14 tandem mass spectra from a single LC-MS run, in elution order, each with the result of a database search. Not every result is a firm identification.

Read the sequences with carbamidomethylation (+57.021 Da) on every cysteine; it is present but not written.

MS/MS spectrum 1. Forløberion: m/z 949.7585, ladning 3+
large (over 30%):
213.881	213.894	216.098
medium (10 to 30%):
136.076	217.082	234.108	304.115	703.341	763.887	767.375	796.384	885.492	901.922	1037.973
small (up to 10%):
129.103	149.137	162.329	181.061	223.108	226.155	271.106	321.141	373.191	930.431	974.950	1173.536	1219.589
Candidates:
#1 M[+15.9949]PKPKPPPNSEGEQGPN[+0.9840]GSQNSSYSQS selected as M+1 | 0.80
#2 M[+15.9949]PKPKPPPNSEGEQ[+0.9840]GPNGSQNSSYSQS selected as M+1 | 0.05
Protein's organism: Homo sapiens
Marked peaks (best match):
136.076,imm Y
216.098,y(2)-H2O
217.082,y(2)-NH3
226.155,internal PK
234.108,y(2)
304.115,y(3)-NH3
321.141,y(3)
373.191,b(3)
703.341,b(13)++
767.375,b(14)++
901.922,b(17)++
930.431,b(18)++
1037.973,b(20)++

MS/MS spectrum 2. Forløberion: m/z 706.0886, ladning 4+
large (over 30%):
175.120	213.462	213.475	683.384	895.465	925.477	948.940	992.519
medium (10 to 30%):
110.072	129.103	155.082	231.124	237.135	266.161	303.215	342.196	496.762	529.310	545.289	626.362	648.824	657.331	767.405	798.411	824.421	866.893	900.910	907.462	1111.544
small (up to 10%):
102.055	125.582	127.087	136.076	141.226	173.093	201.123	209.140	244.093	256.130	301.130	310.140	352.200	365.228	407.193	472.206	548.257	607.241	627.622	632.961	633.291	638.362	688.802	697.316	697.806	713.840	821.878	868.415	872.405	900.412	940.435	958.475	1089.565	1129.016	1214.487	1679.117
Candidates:
#1 KHVTTAEGTPGTTDQEGPPPDGPPEKR with a sodium ion in place of a proton (+21.982 Da) (unlocalised) | 0.90
Protein's organism: Homo sapiens
Marked peaks:
102.055,imm E
110.072,imm H
127.087,internal PG-CO
155.082,internal PG
173.093,internal TA
175.120,y(1)
201.123,internal VT
209.140,internal HV-CO
213.462,b(6)+++
237.135,internal HV
256.130,internal GTP
266.161,b(2)
303.215,y(2)
310.140,internal PPD
342.196,y(6)++
365.228,b(3)
407.193,internal PPPD
496.762,y(9)++
529.310,y(4)
545.289,y(10)++
626.362,y(5)
632.961,y(18)+++
633.291,y(18)+++ iso1
638.362,b(6)
683.384,y(6)
767.405,b(7)
798.411,y(7)
824.421,b(8)
866.893,b(17)++
895.465,y(8)
900.412,y(17)++
907.462,b(9)-H2O
925.477,b(9)
940.435,y(18)-NH3++
948.940,y(18)++
992.519,y(9)
1089.565,y(10)

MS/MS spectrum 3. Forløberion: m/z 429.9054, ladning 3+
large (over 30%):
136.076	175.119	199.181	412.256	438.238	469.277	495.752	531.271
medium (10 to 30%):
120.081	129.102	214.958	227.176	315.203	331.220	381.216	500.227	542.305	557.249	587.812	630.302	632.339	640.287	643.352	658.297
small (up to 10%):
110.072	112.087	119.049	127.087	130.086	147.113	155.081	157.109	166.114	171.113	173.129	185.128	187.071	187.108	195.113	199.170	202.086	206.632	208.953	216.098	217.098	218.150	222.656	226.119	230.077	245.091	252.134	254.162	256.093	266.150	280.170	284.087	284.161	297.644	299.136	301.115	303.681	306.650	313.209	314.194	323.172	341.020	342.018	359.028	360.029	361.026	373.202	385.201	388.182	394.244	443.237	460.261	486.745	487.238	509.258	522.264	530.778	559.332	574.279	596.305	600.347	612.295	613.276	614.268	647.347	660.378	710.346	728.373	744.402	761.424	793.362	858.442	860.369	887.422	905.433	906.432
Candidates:
#1 LIAN[+0.9840]NTTVERR | 0.98
Precursor mass error: +0.1 ppm | Intensity explained: 49% | Order not shown by the fragments: none
Marked peaks:
112.087,imm R-NH3
157.109,y(1)-H2O
166.114,y(2)++
175.119,y(1)
185.128,internal IA
187.071,internal AN[+0.9840]
199.181,a(2)
216.098,internal NT
227.176,b(2)
230.077,internal N[+0.9840]N
280.170,y(4)++
301.115,internal AN[+0.9840]N
313.209,y(2)-H2O
314.194,y(2)-NH3
331.220,y(2)
381.216,y(6)++
438.238,y(7)++
443.237,y(3)-NH3
460.261,y(3)
486.745,y(8)-H2O++
487.238,y(8)-NH3++
495.752,y(8)++
522.264,y(9)-H2O++
531.271,y(9)++
542.305,y(4)-NH3
559.332,y(4)
587.812,y(10)++
643.352,y(5)-NH3
660.378,y(5)
744.402,y(6)-NH3
761.424,y(6)
858.442,y(7)-NH3

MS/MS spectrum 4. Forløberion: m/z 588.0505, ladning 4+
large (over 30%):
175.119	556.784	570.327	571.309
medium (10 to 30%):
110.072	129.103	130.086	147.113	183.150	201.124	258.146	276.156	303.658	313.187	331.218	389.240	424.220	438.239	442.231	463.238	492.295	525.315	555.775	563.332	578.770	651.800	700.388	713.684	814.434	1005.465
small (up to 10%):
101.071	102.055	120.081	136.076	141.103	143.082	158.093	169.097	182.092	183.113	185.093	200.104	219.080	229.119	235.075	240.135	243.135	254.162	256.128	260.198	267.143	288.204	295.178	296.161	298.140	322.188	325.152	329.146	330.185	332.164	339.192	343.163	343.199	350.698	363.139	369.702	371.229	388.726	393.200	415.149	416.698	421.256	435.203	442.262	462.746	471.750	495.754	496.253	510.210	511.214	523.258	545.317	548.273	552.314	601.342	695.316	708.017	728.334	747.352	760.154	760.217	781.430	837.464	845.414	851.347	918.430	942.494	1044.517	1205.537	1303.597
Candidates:
#1 TSEIRLNMQKTMQ[+0.9840]SHAAVFR | 0.40
#2 TSEIRLNMQ[+0.9840]KTMQSHAAVFR | 0.35
#3 TSEIRLN[+0.9840]MQKTMQSHAAVFR | 0.10
Protein's organism: Danio rerio
Marked peaks (best match):
101.071,imm Q
102.055,imm E
110.072,imm H
120.081,imm F
158.093,y(1)-NH3
175.119,y(1)
322.188,y(2)
350.698,b(6)++
421.256,y(3)
492.295,y(4)
563.332,y(5)
814.434,b(7)

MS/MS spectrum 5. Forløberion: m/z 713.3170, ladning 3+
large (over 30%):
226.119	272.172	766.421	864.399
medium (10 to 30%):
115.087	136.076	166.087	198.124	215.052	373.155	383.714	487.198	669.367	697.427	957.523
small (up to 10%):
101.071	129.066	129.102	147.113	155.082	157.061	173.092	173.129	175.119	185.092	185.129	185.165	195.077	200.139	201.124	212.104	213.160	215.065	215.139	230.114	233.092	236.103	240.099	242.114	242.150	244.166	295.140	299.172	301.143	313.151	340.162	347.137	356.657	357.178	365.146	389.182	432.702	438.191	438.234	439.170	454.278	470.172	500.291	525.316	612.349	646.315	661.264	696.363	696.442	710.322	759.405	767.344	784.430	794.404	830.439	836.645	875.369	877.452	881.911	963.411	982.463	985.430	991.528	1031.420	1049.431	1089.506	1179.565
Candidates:
#1 NPQM[+15.9949]PQYSSPQPGSALS[+79.9663]PR | 0.99
Precursor mass error: -0.4 ppm | Intensity explained: 68% | Protein's organism: Homo sapiens | Order not shown by the fragments: N1-P2, P5-Y7, P10-Q11, S14-L16
Marked peaks:
101.071,imm Q
136.076,imm Y
155.082,internal PG
175.119,y(1)
185.092,internal SP
185.129,internal AL
195.077,b(2)-NH3
198.124,internal PQ-CO
212.104,b(2)
226.119,internal PQ
242.114,internal PGS
272.172,y(2)
295.140,internal SPQ-H2O
313.151,internal SPQ
340.162,b(3)
373.155,internal PQM[+15.9949]
383.714,y(8)-H3PO4++
389.182,internal PQY
432.702,y(8)++
439.170,y(3)
454.278,y(4)-H3PO4
470.172,b(4)-NH3
487.198,b(4)
525.316,y(5)-H3PO4
612.349,y(6)-H3PO4
669.367,y(7)-H3PO4
710.322,y(6)
766.421,y(8)-H3PO4
767.344,y(7)
864.399,y(8)
875.369,b(7)
991.528,y(10)-H3PO4
1031.420,b(9)-H2O
1049.431,b(9)
1089.506,y(10)

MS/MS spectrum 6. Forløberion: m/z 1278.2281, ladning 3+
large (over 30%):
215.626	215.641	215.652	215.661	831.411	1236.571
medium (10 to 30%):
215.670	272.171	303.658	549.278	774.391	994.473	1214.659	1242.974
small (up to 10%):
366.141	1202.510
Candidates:
#1 QPSGGQIHTGMGSYQQNSM[+15.9949]GSYGPQGGQYGPQGGYPR selected as M+2 | 0.30
#2 QPSGGQIHTGM[+15.9949]GSYQQNSMGSYGPQGGQYGPQGGYPR selected as M+2 | 0.30
Same sequence; the site is what is uncertain.
Marked peaks (best match):
272.171,y(2)
549.278,y(5)
774.391,y(7)
831.411,y(8)
994.473,y(9)
1236.571,y(12)

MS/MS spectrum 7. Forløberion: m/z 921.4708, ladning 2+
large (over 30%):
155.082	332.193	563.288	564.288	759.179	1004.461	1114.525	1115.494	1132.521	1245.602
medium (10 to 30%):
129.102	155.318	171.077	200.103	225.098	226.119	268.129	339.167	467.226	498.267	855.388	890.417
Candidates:
#1 VAAQNLIQNTNIDN[+0.9840]GQK | 0.85
Precursor mass error: -0.5 ppm | Intensity explained: 50% | Protein's organism: Homo sapiens | Order not shown by the fragments: V1-L6, T10-N14, G15-K17
Marked peaks:
129.102,y(1)-H2O
200.103,internal AQ
332.193,y(3)
467.226,b(5)-NH3
890.417,y(8)
1004.461,y(9)
1115.494,y(10)-NH3
1132.521,y(10)
1245.602,y(11)

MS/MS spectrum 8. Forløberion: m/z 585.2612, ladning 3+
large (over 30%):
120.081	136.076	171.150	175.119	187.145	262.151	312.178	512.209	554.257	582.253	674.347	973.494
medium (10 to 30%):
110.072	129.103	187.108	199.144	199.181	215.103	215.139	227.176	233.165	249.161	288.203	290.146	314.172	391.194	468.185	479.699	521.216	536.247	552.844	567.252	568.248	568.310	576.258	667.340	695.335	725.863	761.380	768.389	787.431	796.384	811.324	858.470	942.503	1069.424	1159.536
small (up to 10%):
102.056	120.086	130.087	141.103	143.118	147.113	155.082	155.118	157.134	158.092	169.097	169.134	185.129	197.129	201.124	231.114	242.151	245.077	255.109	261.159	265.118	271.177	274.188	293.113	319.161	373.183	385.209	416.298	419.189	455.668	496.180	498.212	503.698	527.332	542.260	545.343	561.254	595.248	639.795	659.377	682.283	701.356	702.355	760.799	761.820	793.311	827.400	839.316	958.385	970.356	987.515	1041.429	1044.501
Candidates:
#1 VDENHSEFT[+27.9949]LYESR | 0.85
Precursor mass error: +1.5 ppm | Intensity explained: 40% | Protein's organism: Homo sapiens | Order not shown by the fragments: V1-D2, E3-H5
Marked peaks:
102.056,imm E
110.072,imm H
120.081,imm F
136.076,imm Y
158.092,y(1)-NH3
175.119,y(1)
187.108,a(2)
215.103,b(2)
262.151,y(2)
373.183,y(3)-H2O
391.194,y(3)
468.185,internal ENHS
479.699,b(8)++
496.180,internal DENH
536.247,y(4)-H2O
554.257,y(4)
567.252,a(5)
595.248,b(5)
639.795,y(10)-H2O++
667.340,y(5)
682.283,b(6)
761.820,y(12)-NH3++
793.311,b(7)-H2O
796.384,y(6)
811.324,b(7)
958.385,b(8)
1069.424,b(9)-H2O
1159.536,y(9)

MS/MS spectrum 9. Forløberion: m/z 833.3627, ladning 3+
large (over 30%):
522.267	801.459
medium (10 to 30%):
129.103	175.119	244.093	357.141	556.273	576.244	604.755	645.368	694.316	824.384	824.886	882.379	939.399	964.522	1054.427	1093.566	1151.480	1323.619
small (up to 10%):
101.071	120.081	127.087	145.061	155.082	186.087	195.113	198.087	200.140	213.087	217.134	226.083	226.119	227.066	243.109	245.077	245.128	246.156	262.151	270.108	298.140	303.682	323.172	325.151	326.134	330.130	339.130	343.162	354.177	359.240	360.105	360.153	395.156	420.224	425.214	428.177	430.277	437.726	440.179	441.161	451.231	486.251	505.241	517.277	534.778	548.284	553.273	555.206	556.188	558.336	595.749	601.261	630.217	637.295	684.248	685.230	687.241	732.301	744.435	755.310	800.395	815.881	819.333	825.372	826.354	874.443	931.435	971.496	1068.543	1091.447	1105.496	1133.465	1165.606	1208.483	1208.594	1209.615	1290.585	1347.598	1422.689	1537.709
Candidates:
#1 KAPGSDPFMSSGQGPN[+0.9840]GGMGDPYSR | 0.40
Marked peaks:
101.071,imm Q
120.081,imm F
127.087,internal PG-CO
145.061,internal GS
155.082,internal PG
175.119,y(1)
186.087,internal GQ
200.140,b(2)
213.087,internal DP
226.119,internal APG
243.109,internal GQG
245.128,y(2)-NH3
262.151,y(2)
270.108,internal GPN[+0.9840]
357.141,internal PGSD
360.153,internal SSGQ
425.214,y(3)
505.241,y(4)-NH3
522.267,y(4)
556.273,b(6)
576.244,y(11)++
595.749,y(12)-H2O++
601.261,internal PGSDPF
604.755,y(12)++
637.295,y(5)
694.316,y(6)
732.301,y(15)-NH3++
800.395,b(8)
882.379,y(8)
931.435,b(9)
939.399,y(9)
1054.427,y(10)
1105.496,b(11)
1133.465,y(11)-H2O
1151.480,y(11)
1290.585,b(13)
1347.598,b(14)

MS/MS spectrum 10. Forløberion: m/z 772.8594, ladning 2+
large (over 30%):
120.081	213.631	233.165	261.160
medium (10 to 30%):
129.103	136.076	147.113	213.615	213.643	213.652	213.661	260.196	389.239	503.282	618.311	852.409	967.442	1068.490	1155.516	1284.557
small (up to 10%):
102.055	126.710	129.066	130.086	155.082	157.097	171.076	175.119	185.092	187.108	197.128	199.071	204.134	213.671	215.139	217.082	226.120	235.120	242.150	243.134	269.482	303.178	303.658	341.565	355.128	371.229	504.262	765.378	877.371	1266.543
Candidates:
#1 FLESTDSFN[+0.9840]NELK | 0.55
#2 FLESTDSFNN[+0.9840]ELK | 0.45
Same sequence; the site is what is uncertain.
Marked peaks (best match):
102.055,imm E
120.081,imm F
129.103,y(1)-H2O
130.086,y(1)-NH3
147.113,y(1)
199.071,internal ES-H2O
215.139,internal LE-CO
217.082,internal ES
233.165,a(2)
243.134,internal LE
260.196,y(2)
261.160,b(2)
371.229,y(3)-H2O
389.239,y(3)
503.282,y(4)
618.311,y(5)
765.378,y(6)
852.409,y(7)
967.442,y(8)
1068.490,y(9)
1155.516,y(10)
1266.543,y(11)-H2O
1284.557,y(11)

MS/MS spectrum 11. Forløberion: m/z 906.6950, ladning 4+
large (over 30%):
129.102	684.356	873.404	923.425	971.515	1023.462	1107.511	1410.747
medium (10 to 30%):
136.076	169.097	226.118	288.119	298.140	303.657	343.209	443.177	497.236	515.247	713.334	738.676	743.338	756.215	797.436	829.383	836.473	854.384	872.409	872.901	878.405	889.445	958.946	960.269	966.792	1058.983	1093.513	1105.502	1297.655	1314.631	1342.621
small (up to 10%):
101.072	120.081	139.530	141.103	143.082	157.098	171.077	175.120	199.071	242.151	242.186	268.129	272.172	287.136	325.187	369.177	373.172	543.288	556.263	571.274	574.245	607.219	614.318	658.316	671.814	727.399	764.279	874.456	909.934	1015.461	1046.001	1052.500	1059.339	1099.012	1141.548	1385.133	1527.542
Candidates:
#1 GVSEAAVLKPSEELPAEATSSVEPEKDSGS[+27.9949]AAEAPR | 0.45
#2 GVSEAAVLKPSEELPAEATSSVEPEKDS[+27.9949]GSAAEAPR | 0.45
Same sequence; the site is what is uncertain.
Protein's organism: Homo sapiens
Marked peaks (best match):
129.102,a(2)
141.103,internal PA-CO
143.082,internal AA
157.098,b(2)
169.097,internal PA
175.120,y(1)
226.118,b(3)-H2O
242.151,internal AAV
242.186,internal LK
272.172,y(2)
288.119,internal SEA
298.140,internal PAE
343.209,y(3)
369.177,internal PAEA
373.172,b(4)
443.177,internal PSEE
497.236,b(6)-H2O
515.247,b(6)
543.288,y(5)
556.263,internal PSEEL
614.318,b(7)
671.814,y(13)++
727.399,b(8)
738.676,y(22)+++
829.383,y(16)++
872.901,y(17)++
873.404,y(9)
923.425,y(18)++
958.946,y(19)++
1023.462,y(20)++
1058.983,y(21)++
1099.012,y(22)-NH3++
1107.511,y(22)++
1297.655,b(13)
1342.621,y(13)
1385.133,y(27)++
1410.747,b(14)

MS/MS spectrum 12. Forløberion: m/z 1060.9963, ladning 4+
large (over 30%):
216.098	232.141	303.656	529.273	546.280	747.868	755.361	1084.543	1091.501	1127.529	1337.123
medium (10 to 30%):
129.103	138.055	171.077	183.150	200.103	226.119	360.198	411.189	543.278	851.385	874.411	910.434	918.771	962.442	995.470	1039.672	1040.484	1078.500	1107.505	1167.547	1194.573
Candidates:
#1 DRVSAPPGTNAQQNMPPQMMGGPIQASAEVAQQGTM[+15.9949]WQGR selected as M+2 | 0.25
#2 DRVSAPPGTNAQQNM[+15.9949]PPQMMGGPIQASAEVAQQGTMWQGR selected as M+2 | 0.15
#3 DRVSAPPGTNAQQNMPPQMM[+15.9949]GGPIQASAEVAQQGTMWQGR selected as M+2 | 0.05
#4 DRVSAPPGTNAQQNMPPQM[+15.9949]MGGPIQASAEVAQQGTMWQGR selected as M+2 | 0.05
Same sequence; the site is what is uncertain.
Marked peaks (best match):
232.141,y(2)
360.198,y(3)
529.273,b(5)
546.280,y(4)
851.385,y(7)
1107.505,y(9)
1194.573,b(12)

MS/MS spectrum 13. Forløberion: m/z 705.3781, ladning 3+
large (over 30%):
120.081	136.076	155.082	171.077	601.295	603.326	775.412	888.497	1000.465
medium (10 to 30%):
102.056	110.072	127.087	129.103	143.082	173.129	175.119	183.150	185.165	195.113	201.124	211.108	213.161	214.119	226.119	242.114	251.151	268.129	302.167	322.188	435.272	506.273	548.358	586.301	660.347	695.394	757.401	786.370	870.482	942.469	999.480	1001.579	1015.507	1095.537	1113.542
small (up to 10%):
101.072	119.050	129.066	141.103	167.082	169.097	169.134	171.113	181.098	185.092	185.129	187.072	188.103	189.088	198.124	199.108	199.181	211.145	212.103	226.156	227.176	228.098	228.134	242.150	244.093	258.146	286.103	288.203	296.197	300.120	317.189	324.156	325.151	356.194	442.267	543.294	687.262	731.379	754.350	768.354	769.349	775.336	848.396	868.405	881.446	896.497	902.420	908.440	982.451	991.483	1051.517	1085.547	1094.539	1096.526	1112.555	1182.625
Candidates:
#1 LSIQDN[+0.9840]NVDLILATPPFSR | 0.60
#2 LSIQDNN[+0.9840]VDLILATPPFSR | 0.35
Same sequence; the site is what is uncertain.
Marked peaks (best match):
101.072,imm Q
120.081,imm F
171.113,internal TP-CO
173.129,a(2)
175.119,y(1)
181.098,internal TP-H2O
185.129,internal LA
195.113,internal PP
199.108,internal TP
199.181,internal LI-CO
201.124,b(2)
214.119,internal NV
227.176,internal LI
242.150,internal IQ
244.093,internal QD
296.197,b(3)-H2O
302.167,y(5)++
442.267,b(4)
506.273,y(4)
586.301,y(5)-NH3
603.326,y(5)
757.401,y(7)-H2O
768.354,b(7)-H2O
775.412,y(7)
786.370,b(7)
868.405,b(8)-NH3
870.482,y(8)-H2O
888.497,y(8)
982.451,b(9)-H2O
1000.465,b(9)
1001.579,y(9)
1085.547,a(10)
1095.537,b(10)-H2O
1096.526,b(10)-NH3
1113.542,b(10)

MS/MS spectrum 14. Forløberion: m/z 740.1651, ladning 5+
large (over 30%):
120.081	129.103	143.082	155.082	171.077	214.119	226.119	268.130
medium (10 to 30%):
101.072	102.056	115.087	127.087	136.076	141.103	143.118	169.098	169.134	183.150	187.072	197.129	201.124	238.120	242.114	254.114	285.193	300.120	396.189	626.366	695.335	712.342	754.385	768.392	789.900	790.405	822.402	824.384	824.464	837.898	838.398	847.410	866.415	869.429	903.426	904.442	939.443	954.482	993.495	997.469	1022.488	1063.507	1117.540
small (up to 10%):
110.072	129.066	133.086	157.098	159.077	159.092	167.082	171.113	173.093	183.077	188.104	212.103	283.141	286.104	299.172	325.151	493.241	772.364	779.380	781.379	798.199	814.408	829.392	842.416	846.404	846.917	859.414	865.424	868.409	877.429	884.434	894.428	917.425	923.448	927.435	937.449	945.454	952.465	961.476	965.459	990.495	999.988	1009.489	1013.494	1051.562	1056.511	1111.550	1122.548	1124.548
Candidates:
#1 AAAVPVEFQEHHLSEVQN[+0.9840]MASEEKLEQVLSSMK | 0.10
#2 AAAVPVEFQEHHLSEVQNMASEEKLEQVLSSMK selected as M+1 | 0.10
Marked peaks (best match):
101.072,imm Q
102.056,imm E
110.072,imm H
115.087,a(2)
120.081,imm F
129.103,y(1)-H2O
143.082,b(2)
214.119,b(3)
754.385,y(13)++
781.379,y(14)-NH3++
789.900,y(14)++
790.405,y(14)++ iso1
814.408,b(15)-H2O++
846.404,y(15)-H2O++
846.917,y(15)-NH3++
904.442,y(8)-NH3
1063.507,y(27)+++
1111.550,b(30)+++

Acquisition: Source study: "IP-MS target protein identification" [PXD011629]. Monoclonal antibodies were used to immunoprecipitate their target proteins from cell culture extracts, maize or zebrafish tissue lysates. The specific bands, identified by comparison with a negative antibody control on SDS-PAGE and Western blot, were excised and analysed by LC-MS/MS to identify the antigen. Sample conditions: material: SDS-PAGE gel band of immunoprecipitate; treatment: immunoprecipitation with monoclonal antibody; extract: antibody pull-down, in-gel digest. The peptides come from proteins digested with trypsin. Fragmentation mode: HCD.